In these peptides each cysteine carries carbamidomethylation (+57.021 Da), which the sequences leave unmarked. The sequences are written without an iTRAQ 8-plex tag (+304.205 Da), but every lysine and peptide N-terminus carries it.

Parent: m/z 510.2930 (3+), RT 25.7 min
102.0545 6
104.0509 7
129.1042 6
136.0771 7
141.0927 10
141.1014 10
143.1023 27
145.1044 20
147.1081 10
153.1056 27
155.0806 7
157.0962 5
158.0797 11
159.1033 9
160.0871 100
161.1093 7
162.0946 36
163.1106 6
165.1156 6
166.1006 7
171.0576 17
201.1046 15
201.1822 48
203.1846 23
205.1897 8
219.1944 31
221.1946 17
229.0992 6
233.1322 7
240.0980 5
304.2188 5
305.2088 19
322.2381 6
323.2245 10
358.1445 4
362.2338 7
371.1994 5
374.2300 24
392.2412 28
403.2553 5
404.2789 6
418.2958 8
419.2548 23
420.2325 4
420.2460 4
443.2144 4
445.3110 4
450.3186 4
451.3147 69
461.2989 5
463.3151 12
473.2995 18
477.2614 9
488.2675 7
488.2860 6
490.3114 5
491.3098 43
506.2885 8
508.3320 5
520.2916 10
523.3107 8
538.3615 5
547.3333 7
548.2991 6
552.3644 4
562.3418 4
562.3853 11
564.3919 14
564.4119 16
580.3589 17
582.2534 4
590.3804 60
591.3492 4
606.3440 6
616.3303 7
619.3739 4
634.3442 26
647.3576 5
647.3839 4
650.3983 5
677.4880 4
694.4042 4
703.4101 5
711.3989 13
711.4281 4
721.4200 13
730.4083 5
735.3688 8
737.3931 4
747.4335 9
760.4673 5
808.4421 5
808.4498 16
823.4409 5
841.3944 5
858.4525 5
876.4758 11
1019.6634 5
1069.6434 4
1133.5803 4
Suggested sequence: SVVMPMEK
Estimated probability: 0.99
Also possible: none
Mods: only the fixed ones
Elemental formula: C53[13C]14H117N15[15N]2O18S2
Precursor mass error: -2.8 ppm
Matched intensity: 28%
Backbone bonds with an ion: 7 of 7
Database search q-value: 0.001
Protein: Rab GTPase-binding effector protein 1 (Rabep1, O35551)
Species: Mus musculus
Order not shown by the fragments: none
Matched peaks: 451.3147 y1 +K, 580.3589 y2 +E, 711.3989 y3 +M, 808.4498 y4 +P, 392.2412 b1 +S, 491.3098 b2 +V, 590.3804 b3 +V, 721.4200 b4 +M, 562.3418 y2-H2O, 473.2995 b2-H2O, 703.4101 b4-H2O, 463.3151 a2, 562.3853 a3, 358.1445 int(PME), 102.0545 imm. E, 104.0509 imm. M, 305.2088 tag ion

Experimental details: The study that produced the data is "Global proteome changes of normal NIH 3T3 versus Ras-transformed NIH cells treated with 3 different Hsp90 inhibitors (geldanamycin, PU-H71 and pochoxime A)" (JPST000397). Organism(s): Mus musculus. Cell pellets after 24 h inhibitor or DMSO treatment; tryptic digestion, iTRAQ 8-plex labelling, peptide fractionation, LC-MS/MS on TripleTOF 5600, quantification with ProteinPilot. Recorded for this sample: material: cultured fibroblast cells; time: 24 h treatment; medium: DMEM with 10% fetal bovine serum; mixed in run: normal NIH-3T3 and Ras-transformed NIH-3T3 cells treated with vehicle (DMSO), geldanamycin, PU-H71 or pochoxime A. The protein sample was treated with trypsin for digestion. Data were collected on TripleTOF 5600.